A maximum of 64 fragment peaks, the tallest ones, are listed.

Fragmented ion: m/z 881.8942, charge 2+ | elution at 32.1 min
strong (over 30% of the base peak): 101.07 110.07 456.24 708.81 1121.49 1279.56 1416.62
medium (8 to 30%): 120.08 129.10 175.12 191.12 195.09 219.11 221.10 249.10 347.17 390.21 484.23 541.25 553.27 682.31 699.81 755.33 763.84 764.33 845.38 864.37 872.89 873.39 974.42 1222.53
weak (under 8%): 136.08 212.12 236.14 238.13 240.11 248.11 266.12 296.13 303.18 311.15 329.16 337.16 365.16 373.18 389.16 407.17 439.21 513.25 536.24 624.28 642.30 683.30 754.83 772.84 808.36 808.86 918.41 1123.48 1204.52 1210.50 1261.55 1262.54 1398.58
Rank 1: FAQHGTFEYEYSQR (prob. 0.99)
Mods: none | Formula: C80H107N21O25 | Matched intensity: 85% | Bonds covered: 13 of 13 | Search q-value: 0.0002 | Organism: Mus musculus | Neutral mass: 1761.774 Da | Residues whose order the peaks leave open: none
Explained peaks: 101.07: immonium Q; 110.07: immonium H; 120.08: immonium F; 136.08: immonium Y; 175.12: y1; 191.12: a2; 195.09: int HG; 219.11: b2; 238.13: int QH-CO; 266.12: int QH; 296.13: int HGT; 303.18: y2; 329.16: b3-H2O; 337.16: int AQH; 347.17: b3; 373.18: y3-NH3; 390.21: y3; 456.24: a4; 484.23: b4; 513.25: a5; 541.25: b5; 553.27: y4; 624.28: b6-H2O; 642.30: b6; 682.31: y5; 699.81: y11-H2O^2+; 708.81: y11^2+; 763.84: y12-H2O^2+; 764.33: y12-NH3^2+; 772.84: y12^2+; 808.36: y13^2+; 808.86: y13^2+ M+1; 845.38: y6; 872.89: parent-H2O^2+; 873.39: parent-H2O^2+ M+1; 918.41: b8; 974.42: y7; 1121.49: y8; 1204.52: y9-H2O; 1222.53: y9; 1261.55: y10-H2O; 1262.54: y10-NH3; 1279.56: y10; 1416.62: y11

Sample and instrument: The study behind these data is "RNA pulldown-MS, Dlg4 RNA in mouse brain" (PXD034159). The sample originates from Mus musculus. Experimental condition: material: brain lysate; extract: RNA pulldown eluate (biotin elution). The proteins underwent trypsin digestion. Analysis was carried out on Q Exactive HF.